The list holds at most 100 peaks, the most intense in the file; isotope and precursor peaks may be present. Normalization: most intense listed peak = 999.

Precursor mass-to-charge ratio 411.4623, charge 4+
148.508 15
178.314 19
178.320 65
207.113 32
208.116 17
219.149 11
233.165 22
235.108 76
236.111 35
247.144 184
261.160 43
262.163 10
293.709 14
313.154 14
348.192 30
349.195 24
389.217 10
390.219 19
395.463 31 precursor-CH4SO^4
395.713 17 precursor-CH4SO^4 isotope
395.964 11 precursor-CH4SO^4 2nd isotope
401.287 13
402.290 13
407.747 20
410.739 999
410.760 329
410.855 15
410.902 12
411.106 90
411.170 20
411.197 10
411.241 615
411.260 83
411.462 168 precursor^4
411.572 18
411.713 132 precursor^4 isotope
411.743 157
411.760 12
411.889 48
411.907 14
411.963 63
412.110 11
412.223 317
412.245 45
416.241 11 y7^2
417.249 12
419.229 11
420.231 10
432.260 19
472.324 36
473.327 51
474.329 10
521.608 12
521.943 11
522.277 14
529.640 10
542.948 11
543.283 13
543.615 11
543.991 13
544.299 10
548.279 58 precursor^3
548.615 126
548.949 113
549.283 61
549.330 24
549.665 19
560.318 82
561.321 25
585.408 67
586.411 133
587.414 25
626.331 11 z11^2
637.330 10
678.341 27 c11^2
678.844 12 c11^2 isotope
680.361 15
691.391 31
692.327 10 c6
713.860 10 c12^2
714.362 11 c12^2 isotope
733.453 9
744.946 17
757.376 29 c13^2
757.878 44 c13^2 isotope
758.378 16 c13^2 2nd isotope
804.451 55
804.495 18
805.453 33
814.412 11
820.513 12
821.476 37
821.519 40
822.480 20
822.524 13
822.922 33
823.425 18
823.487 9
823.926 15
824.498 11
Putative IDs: {"M[Oxidation]LDVAEHYLHIASK": "90%"}
PTMs: oxidation on M1; Elemental formula: C73H115N19O22S; Error: +1.0 ppm; Bond coverage: 6 of 13; Observed mass: 1641.820 Da; Residues the ladder does not order: M1-D3, V4-E6, Y8-I11

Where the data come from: Experimental condition: organism: Homo sapiens; method: Orbitrap Fusion Lumos, trypsin digest, EThcD. Enzymatic digestion was performed using trypsin. Frag. method: EThcD.